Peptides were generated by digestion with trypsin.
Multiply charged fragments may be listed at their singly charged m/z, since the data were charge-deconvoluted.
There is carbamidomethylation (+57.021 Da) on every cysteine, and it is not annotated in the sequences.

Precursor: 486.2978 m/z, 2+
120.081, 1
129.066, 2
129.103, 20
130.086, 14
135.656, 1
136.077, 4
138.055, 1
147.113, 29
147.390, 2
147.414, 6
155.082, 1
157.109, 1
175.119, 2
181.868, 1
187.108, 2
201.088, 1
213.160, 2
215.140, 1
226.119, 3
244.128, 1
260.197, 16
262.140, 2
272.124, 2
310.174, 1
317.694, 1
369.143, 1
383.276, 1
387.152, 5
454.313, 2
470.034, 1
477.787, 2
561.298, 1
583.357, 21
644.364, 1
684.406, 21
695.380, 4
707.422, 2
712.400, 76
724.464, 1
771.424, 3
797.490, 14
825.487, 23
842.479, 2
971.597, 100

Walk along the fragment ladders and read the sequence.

Charge 2+ and m/z 486.2978 put the neutral mass of the precursor at 970.581 Da.

b ions: N-terminus first, starting mass one proton (1.007):
b 383.276: +382.269 = a gap of unknown composition
b 454.313: +71.037 = A
b 583.357: +129.044 = E
b 712.400: +129.043 = E
b 825.487: +113.087 = L/I
Between the last b ion and the whole peptide (MH+ - H2O): 128.09 = K

Result: <gap 382.269>AEELK, incomplete where a mass is shown. I and L are not distinguished.

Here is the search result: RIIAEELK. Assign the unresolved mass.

The gap of 382.269 is RII, calculated 382.269.
Whole peptide: calculated 970.581 Da, measured 970.581.

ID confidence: strong, 95%
Fragment annotation:
147.113	y1
260.197	y2
383.276	b3
454.313	b4
583.357	b5
712.400	b6
825.487	b7
129.103	y1-H2O
130.086	y1-NH3
695.380	b6-NH3
684.406	a6
797.490	a7
477.787	prec-NH3^2+
201.088	internal AE